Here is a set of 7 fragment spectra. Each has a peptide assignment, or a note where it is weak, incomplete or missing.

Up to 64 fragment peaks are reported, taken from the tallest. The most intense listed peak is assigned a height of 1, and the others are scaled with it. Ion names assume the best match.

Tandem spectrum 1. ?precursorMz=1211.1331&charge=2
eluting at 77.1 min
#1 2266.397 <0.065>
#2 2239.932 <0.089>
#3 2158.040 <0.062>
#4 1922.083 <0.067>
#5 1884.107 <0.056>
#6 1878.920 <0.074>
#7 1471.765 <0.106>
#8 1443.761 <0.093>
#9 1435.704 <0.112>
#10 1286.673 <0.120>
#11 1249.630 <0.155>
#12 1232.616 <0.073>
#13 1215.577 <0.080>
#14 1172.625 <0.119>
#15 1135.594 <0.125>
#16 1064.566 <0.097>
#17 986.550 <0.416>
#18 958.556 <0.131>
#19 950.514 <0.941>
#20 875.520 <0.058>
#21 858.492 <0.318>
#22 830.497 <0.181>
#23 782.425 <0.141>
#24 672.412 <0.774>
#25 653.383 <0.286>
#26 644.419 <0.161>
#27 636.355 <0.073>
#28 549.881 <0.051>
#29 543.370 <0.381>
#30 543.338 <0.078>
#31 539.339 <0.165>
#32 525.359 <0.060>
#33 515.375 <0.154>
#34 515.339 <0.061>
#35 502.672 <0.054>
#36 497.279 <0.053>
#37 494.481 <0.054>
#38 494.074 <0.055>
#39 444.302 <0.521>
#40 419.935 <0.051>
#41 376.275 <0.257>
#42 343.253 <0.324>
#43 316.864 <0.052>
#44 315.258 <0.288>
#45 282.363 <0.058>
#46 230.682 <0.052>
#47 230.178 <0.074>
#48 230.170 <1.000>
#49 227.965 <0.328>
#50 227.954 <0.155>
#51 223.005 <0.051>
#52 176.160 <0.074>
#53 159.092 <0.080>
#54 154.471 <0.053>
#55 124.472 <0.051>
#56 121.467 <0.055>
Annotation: 376.28: y1+ +K(tmt), 539.34: y2+ +Y, 653.38: y3+ +N, 782.43: y4+ +E, 950.51: y6+ +PA, 1135.59: y8+ +GQ, 1249.63: y9+ +N, 1435.70: y10+ +W, 343.25: b1+ +(tmt)-I, 444.30: b2+ +T, 543.37: b3+ +V, 672.41: b4+ +E, 858.49: b5+ +W, 986.55: b6+ +Q, 1172.63: b7+ +W, 1286.67: b8+ +N, 1471.77: b10+ +GQ, 636.36: y3-NH3+, 1232.62: y9-NH3+, 525.36: b3-H2O+, 315.26: a1+, 515.38: a3+, 644.42: a4+, 830.50: a5+, 958.56: a6+, 1443.76: a10+, 159.09: immonium W, 230.17: tag ion
Suggested sequence: (tmt)-ITVEWQWNGQPAENYK(tmt), very strong
Intensity explained: 78% | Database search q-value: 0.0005

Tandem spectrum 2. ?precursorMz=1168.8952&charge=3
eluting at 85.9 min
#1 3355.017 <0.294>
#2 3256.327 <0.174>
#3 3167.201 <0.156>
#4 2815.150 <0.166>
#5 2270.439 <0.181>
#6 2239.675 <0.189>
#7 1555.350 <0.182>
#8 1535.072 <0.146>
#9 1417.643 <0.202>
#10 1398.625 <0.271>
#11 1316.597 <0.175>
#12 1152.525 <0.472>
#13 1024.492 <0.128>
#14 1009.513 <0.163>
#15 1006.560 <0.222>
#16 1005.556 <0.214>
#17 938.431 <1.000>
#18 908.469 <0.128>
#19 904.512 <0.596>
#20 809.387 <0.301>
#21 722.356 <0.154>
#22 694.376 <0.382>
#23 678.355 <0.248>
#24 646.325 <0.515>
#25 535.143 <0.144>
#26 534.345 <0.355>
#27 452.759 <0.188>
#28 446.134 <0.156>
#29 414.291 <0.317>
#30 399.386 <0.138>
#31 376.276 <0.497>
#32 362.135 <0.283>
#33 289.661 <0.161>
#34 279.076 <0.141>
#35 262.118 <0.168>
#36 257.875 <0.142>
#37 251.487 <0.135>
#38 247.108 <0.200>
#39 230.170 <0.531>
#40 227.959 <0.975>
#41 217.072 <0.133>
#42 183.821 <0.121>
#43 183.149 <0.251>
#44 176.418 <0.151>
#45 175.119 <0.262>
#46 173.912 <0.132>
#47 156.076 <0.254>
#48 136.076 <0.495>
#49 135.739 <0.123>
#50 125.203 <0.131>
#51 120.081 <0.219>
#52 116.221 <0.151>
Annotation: 376.28: y1+ +K(tmt), 534.35: y3+ +SA, 694.38: y4+ +C(cam), 904.51: y6+ +PL, 452.76: y6++, 1005.56: y7+ +T, 646.33: b4+, 809.39: b5+ +Y, 938.43: b6+ +E, 1152.53: b8+ +VD, 1398.63: b10-H2O+, 262.12: int. FN, 120.08: immonium F, 136.08: immonium Y, 230.17: tag ion, 1006.56: y7+ M+1
Suggested sequence: (tmt)-ETGEYEVDYTLFNNTYDVDTPLC(cam)SAK(tmt) with an M+2 precursor, strong
Intensity explained: 47% | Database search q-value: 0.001

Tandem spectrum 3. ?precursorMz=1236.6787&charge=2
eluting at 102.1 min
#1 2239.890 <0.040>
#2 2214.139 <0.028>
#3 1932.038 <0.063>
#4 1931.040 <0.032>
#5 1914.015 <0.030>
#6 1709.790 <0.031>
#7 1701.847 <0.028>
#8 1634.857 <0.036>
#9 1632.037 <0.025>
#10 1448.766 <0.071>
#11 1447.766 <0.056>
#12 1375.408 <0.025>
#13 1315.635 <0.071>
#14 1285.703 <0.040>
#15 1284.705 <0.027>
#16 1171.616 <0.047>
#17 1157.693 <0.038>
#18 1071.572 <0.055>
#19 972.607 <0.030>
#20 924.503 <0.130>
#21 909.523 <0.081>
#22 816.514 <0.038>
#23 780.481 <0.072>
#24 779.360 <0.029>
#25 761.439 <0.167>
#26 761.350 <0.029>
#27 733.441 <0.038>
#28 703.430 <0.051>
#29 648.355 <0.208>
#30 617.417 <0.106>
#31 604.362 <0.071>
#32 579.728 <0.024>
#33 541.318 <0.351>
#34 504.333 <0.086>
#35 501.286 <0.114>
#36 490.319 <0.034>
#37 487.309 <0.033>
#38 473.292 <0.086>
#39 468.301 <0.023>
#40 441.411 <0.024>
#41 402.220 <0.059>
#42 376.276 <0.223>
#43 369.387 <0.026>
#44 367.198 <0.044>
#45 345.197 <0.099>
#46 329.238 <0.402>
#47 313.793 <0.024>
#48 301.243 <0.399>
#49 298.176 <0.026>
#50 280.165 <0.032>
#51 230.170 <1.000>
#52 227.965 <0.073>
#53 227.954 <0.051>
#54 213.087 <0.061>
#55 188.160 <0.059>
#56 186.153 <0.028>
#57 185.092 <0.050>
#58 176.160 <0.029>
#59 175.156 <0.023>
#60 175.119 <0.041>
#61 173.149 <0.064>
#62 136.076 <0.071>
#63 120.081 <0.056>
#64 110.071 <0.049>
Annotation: 376.28: y1+ +K(tmt), 504.33: y2+ +Q, 617.42: y3+ +L, 780.48: y4+ +Y, 909.52: y5+ +E, 1171.62: y7+ +FD, 1284.71: y8+ +L, 1447.77: y9+ +Y, 1931.04: y14+, 329.24: b1+ +(tmt)-V, 541.32: b3+ +PD, 487.31: y2-NH3+, 1914.02: y14-NH3+, 301.24: a1+, 280.17: int. PSL-H2O, 298.18: int. PSL, 120.08: immonium F, 136.08: immonium Y, 230.17: tag ion, 1285.70: y8+ M+1, 1448.77: y9+ M+1, 1932.04: y14+ M+1
Suggested sequence: (tmt)-VPDPSLSVYLFDEYLQK(tmt) with an M+1 precursor, very strong
Intensity explained: 59% | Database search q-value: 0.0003 | From protein: Ferritin light chain (Fer2LCH, Q9VA83)

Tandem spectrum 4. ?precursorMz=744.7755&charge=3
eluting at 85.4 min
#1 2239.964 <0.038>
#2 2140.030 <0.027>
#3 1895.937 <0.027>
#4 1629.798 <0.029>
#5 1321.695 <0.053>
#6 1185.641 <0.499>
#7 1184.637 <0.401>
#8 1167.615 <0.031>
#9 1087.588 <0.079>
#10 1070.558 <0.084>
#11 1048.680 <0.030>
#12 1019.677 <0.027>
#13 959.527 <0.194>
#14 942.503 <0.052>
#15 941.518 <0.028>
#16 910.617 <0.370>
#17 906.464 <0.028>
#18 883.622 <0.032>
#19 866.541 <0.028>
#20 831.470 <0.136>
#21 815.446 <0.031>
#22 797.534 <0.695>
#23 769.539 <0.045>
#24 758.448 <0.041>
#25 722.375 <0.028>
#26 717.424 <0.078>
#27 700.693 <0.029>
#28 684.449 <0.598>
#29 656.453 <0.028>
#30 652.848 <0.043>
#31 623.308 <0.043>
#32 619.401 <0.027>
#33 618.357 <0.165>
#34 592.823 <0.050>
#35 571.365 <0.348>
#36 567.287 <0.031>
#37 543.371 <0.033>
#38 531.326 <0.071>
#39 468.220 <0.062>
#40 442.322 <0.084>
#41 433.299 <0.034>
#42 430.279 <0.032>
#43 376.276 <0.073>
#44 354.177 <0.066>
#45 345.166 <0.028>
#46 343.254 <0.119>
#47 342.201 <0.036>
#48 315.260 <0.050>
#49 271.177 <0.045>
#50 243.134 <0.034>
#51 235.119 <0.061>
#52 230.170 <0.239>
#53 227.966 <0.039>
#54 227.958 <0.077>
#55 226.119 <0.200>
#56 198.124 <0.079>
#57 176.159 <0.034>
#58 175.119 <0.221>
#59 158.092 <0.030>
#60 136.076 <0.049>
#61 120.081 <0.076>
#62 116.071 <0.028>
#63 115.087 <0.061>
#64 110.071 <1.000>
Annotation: 175.12: y1+ +R, 430.28: y4+ +AAL, 531.33: y5+ +T, 618.36: y6+ +S, 717.42: y7+ +V, 831.47: y8+ +N, 959.53: y9+ +Q, 1087.59: y10+ +Q, 1184.64: y11+ +P, 592.82: y11++, 1321.70: y12+ +H, 343.25: b1+ +(tmt)-L, 442.32: b2+ +V, 571.37: b3+ +E, 684.45: b4+ +L, 797.53: b5+ +L, 910.62: b6+ +L, 158.09: y1-NH3+, 271.18: y2-NH3+, 941.52: y9-H2O+, 942.50: y9-NH3+, 1070.56: y10-NH3+, 1167.62: y11-NH3+, 315.26: a1+, 543.37: a3+, 656.45: a4+, 769.54: a5+, 198.12: int. PQ-CO, 226.12: int. PQ, 235.12: int. HP, 243.13: int. EL, 342.20: int. VEL, 354.18: int. PQQ, 468.22: int. PQQN, 567.29: int. PQQNV, 110.07: immonium H, 230.17: tag ion, 1185.64: y11+ M+1
Suggested sequence: (tmt)-LVELLLHPQQNVSTAALR with an M+1 precursor, weak or (tmt)-LVELLIHPQQNVSTAALR with an M+1 precursor, weak

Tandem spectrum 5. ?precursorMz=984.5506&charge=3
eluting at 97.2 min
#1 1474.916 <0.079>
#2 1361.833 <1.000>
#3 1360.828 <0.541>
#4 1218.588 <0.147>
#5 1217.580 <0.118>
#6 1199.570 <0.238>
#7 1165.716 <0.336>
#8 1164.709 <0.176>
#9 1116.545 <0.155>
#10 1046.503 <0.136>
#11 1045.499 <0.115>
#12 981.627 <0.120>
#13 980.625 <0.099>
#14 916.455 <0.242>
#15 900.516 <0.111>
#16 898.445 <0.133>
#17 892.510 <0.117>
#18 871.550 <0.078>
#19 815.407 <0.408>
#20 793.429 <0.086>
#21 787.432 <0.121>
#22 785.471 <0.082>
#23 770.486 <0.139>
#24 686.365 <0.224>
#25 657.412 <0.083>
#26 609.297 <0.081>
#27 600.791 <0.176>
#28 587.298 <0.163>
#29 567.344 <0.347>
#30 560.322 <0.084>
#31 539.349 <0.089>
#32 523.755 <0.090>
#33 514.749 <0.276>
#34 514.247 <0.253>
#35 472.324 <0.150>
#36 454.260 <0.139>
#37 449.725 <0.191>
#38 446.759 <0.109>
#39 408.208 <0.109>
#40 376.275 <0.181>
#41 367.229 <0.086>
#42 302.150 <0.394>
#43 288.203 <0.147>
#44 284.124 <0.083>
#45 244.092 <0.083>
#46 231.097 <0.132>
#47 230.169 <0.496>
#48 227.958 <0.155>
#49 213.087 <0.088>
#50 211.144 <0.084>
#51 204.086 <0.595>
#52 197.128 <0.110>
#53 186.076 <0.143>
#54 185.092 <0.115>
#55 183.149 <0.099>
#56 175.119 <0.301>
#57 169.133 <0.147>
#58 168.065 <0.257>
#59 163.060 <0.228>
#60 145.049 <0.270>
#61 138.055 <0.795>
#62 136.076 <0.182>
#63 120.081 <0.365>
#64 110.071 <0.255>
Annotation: 175.12: y1+ +R, 770.49: y8+, 980.63: y10+ +PI, 1164.71: y12+ +PS, 1360.83: y14+ +PV, 587.30: b3+ +(tmt)-QDN, 686.37: b4+ +V, 815.41: b5+ +E, 916.46: b6+ +T, 1045.50: b7+ +E, 1217.58: b9+ +AT, 898.45: b6-H2O+, 1199.57: b9-H2O+, 230.17: tag ion, 981.63: y10+ M+1, 1046.50: b7+ M+1, 1165.72: y12+ M+1, 1218.59: b9+ M+1, 1361.83: y14+ M+1
Suggested sequence: (tmt)-QDNVETEATM(ox)LIPVPSPIGGVIVIGR with an M+1 precursor, strong
Intensity explained: 39% | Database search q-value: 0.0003 | From protein: DNA damage-binding protein 1 (pic, Q9XYZ5)

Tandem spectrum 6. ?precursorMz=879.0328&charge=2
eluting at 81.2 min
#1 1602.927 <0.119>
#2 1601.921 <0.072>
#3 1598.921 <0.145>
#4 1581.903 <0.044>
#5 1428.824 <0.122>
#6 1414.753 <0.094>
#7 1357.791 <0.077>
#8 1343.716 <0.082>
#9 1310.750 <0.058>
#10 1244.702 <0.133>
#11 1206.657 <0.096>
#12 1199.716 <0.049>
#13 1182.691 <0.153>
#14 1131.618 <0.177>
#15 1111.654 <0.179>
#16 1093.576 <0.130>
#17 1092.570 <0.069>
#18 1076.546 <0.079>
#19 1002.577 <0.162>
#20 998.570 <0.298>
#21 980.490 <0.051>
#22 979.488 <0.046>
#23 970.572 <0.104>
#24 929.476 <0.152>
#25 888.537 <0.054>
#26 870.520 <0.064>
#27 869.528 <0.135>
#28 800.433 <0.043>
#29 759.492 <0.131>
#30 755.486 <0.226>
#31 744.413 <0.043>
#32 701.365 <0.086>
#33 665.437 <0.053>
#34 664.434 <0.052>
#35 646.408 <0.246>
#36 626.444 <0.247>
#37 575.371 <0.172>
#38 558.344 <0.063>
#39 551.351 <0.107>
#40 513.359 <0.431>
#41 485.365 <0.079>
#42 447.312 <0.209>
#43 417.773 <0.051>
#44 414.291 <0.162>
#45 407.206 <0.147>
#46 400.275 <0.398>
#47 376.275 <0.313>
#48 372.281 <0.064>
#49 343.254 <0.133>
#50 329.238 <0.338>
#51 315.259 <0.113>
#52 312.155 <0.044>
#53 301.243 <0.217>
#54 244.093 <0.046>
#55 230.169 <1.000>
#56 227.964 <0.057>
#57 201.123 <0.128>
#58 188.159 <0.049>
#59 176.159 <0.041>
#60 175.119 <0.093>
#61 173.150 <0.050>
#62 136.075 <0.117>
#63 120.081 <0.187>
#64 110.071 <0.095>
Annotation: 376.28: y1+ +K(tmt), 447.31: y2+ +A, 575.37: y3+ +Q, 646.41: y4+ +A, 759.49: y5+ +L, 888.54: y6+ +Q(deam), 1002.58: y7+ +N, 1131.62: y8+ +E, 1244.70: y9+ +L, 1357.79: y10+ +L, 1428.82: y11+ +A, 329.24: b1+ +(tmt)-V, 400.28: b2+ +A, 513.36: b3+ +L, 626.44: b4+ +L, 755.49: b5+ +E, 869.53: b6+ +N, 998.57: b7+ +Q(deam), 1111.65: b8+ +L, 1182.69: b9+ +A, 1310.75: b10+ +Q, 558.34: y3-NH3+, 301.24: a1+, 372.28: a2+, 485.37: a3+, 970.57: a7+, 870.52: precursor-NH3++, 244.09: int. EN, 230.17: tag ion
Suggested sequence: (tmt)-VALLENQ(deam)LAQAK(tmt), very strong
Intensity explained: 66% | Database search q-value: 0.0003

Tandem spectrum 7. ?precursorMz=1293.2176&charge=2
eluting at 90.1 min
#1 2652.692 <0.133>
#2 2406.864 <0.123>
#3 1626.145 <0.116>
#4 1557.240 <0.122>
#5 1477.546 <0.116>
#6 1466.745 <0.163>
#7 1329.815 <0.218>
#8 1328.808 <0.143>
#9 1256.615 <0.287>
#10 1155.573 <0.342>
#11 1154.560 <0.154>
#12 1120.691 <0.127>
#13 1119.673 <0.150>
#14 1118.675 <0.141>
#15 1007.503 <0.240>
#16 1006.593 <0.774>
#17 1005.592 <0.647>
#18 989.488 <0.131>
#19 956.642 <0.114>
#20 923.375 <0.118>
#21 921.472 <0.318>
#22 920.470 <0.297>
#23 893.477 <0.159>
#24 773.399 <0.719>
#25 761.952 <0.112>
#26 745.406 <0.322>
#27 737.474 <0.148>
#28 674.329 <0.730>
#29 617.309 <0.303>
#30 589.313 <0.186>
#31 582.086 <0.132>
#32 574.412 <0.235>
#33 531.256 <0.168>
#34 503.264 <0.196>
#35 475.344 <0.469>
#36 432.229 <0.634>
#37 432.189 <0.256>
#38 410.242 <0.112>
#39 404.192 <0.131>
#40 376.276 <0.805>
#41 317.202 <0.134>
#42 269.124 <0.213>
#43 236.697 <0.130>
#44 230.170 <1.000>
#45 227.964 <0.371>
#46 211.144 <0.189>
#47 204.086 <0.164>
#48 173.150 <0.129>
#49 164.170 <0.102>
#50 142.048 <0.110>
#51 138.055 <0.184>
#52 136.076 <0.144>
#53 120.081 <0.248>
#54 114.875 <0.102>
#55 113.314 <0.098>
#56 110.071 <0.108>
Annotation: 376.28: y1+ +K(tmt), 475.34: y2+ +V, 574.41: y3+ +V, 737.47: y4+ +Y, 1005.59: y7+ +PGN, 1118.68: y8+ +I, 1328.81: y10+ +PI, 317.20: b1+ +(tmt)-S, 432.23: b2+ +D, 503.26: b3+ +A, 617.31: b4+ +N, 674.33: b5+ +G, 773.40: b6+ +V, 920.47: b7+ +F, 1007.50: b8+ +S, 1154.56: b9+ +F, 989.49: b8-H2O+, 589.31: a4+, 745.41: a6+, 211.14: int. PI, 269.12: int. PGN, 432.19: int. PGNY, 531.26: int. PGNYV, 120.08: immonium F, 136.08: immonium Y, 230.17: tag ion, 921.47: b7+ M+1, 1006.59: y7+ M+1, 1119.67: y8+ M+1, 1155.57: b9+ M+1, 1329.82: y10+ M+1
Suggested sequence: (tmt)-SDANGVFSFTPIIPGNYVVK(tmt) with an M+2 precursor, very strong
Intensity explained: 75% | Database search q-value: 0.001

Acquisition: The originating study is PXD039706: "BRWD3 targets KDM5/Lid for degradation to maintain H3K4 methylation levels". Derived from Drosophila melanogaster. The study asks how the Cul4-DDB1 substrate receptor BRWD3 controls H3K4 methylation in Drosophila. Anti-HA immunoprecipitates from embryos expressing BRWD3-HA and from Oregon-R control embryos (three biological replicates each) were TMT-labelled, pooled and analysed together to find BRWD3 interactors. Conditions of this sample: material: embryos; time: 18-24 h after egg laying; extract: anti-HA immunoprecipitation; mixed conditions: BRWD3-HA IP and Oregon-R control IP, 3 replicates each. Digestion protease: trypsin. How were the spectra acquired? On Orbitrap Fusion, using HCD.